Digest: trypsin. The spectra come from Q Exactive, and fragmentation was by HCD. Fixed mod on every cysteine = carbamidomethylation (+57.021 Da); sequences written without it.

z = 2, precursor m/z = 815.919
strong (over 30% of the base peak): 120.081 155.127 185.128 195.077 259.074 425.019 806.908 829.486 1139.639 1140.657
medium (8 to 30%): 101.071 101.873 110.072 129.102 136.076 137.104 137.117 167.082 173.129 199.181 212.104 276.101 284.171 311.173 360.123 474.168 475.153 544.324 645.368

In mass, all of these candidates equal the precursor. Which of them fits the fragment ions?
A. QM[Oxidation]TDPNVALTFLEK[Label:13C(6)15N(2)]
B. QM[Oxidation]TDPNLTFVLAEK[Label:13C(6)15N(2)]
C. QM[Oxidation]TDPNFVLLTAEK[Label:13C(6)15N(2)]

A
Match counts for b and y ions: 7 for A, 4 for B and 4 for C.

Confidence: 99%
What each peak is: a1 (101.07) | imm(F) (120.08) | y1-H2O (137.12) | y1 (155.13) | int. AL (185.13) | b2-CH4SO (212.10) | b2-NH3 (259.07) | b2 (276.10) | y2 (284.17) | int. PNV (311.17) | b3-NH3 (360.12) | b4-H2O (474.17) | b4-NH3 (475.15) | y4 (544.32) | y5 (645.37) | precursor-H2O^2 (806.91) | y7 (829.49) | y10 (1139.64)